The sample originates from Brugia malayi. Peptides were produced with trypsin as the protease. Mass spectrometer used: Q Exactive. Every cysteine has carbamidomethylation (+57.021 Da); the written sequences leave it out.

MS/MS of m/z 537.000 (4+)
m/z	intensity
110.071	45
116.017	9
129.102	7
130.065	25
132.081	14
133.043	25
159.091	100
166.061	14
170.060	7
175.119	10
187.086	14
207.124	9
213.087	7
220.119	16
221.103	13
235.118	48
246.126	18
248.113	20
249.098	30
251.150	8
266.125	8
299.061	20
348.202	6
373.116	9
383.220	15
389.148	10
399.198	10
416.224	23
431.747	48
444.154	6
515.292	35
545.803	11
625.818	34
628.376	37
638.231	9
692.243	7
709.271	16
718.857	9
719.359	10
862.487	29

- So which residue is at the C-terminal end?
  Arginine, written R.

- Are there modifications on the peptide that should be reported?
  No modifications to list.

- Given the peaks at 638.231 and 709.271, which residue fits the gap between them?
  A difference of 71.040 is observed; it matches alanine (A), residue mass 71.037.

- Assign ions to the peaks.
  175.119 = y1 +R, 416.224 = y4 +GPS, 515.292 = y5 +V, 628.376 = y6 +L, 383.220 = y7^2 +H, 862.487 = y8 +P, 431.747 = y8^2, 545.803 = y10^2 +LD, 625.818 = y11^2 +C, 718.857 = y12^2 +W, 266.125 = b2 +QH, 638.231 = b5 +PDC, 709.271 = b6 +A, 399.198 = y4-NH3, 248.113 = b2-H2O, 249.098 = b2-NH3, 692.243 = b6-NH3, 207.124 = internal HP-CO, 213.087 = internal PD, 235.118 = internal HP, 251.150 = internal HL, 348.202 = internal PHL, 373.116 = internal PDC, 389.148 = internal CLD, 444.154 = internal PDCA, 110.071 = imm(H), 133.043 = imm(C(cam)), 159.091 = imm(W), 719.359 = y12^2+i

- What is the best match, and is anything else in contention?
  QHPDCAWCLDPHLVGPSR
Est. probability: 0.99